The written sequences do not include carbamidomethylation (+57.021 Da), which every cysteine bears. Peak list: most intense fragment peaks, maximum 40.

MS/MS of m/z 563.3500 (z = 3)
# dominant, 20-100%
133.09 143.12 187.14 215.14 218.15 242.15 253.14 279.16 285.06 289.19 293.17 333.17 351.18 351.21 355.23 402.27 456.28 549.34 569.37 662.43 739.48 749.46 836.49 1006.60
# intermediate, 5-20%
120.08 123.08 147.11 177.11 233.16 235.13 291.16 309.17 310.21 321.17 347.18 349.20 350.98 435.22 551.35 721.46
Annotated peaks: 147.11 [y1 +K]; 218.15 [y2 +A]; 289.19 [y3 +A]; 402.27 [y4 +I]; 549.34 [y5 +F]; 662.43 [y6 +L]; 749.46 [y7 +S]; 836.49 [y8 +S]; 1006.60 [y10 +GI]; 215.14 [b2 +TL]; 456.28 [b4 +LQ]; 569.37 [b5 +L]; 739.48 [b7 +IG]; 310.21 [b3-H2O]; 551.35 [b5-H2O]; 721.46 [b7-H2O]; 187.14 [a2]; 242.15 [internal-LQ]; 355.23 [internal-LLQ]; 435.22 [internal-SSLF]; 120.08 [imm(F)]
Proposed peptide: TLLQLIGISSLFIAAK, 0.99
Modifications: none; Calculated mass: 1687.0284 Da; Precursor error: -0.1 ppm; Matched intensity: 54%; Protein: G1/S-specific cyclin-E1 (CCNE1, P24864); Residues whose order the peaks leave open: T1-L2, L3-Q4

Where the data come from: The analysed material came from Homo sapiens. The digestion used trypsin. Fragmented by HCD.